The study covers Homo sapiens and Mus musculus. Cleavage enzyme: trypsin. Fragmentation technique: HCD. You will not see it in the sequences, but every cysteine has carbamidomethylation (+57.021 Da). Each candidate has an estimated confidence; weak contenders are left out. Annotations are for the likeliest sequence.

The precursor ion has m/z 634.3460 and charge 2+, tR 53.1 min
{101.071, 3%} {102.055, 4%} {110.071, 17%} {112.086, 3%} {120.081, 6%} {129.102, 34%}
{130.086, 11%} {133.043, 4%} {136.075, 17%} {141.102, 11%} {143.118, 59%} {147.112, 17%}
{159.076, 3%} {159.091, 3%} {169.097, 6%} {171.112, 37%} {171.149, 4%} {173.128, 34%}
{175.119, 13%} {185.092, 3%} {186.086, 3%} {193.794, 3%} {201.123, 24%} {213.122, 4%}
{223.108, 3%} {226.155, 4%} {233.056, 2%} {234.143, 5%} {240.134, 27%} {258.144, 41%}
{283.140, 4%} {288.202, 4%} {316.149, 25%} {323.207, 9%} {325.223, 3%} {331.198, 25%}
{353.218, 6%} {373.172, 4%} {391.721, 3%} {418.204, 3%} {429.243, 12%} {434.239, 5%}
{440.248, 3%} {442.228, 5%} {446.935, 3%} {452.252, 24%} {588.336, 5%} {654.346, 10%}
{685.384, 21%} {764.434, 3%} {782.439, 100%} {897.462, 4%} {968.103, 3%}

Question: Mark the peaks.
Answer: y1 = 147.112 | y2 = 234.143 | y3 = 331.198 | y5 = 588.336 | y6 = 685.384 | y7 = 782.439 | y7²⁺ = 391.721 | y8 = 897.462 | b2 = 171.112 | b3 = 258.144 | y1-H2O = 129.102 | y1-NH3 = 130.086 | y4-H2O = 442.228 | y7-H2O = 764.434 | b3-H2O = 240.134 | b4-H2O = 353.218 | a2 = 143.118 | internal LS-CO = 173.128 | internal PS = 185.092 | internal LS = 201.123 | internal PK = 226.155 | internal SLD = 316.149 | internal PPK = 323.207 | internal PPKE = 452.252 | imm E = 102.055

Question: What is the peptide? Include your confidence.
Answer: GLSLDPPKEPSK - 0.99

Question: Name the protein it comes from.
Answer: Multivesicular body subunit 12A (Mvb12a, Q78HU3, Mus musculus), residues 166 to 177.

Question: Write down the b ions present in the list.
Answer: b2 and b3.

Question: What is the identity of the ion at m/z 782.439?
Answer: Ion y7 is the peak at m/z 782.439: the last 7 residues (PPKEPSK), charge 1+.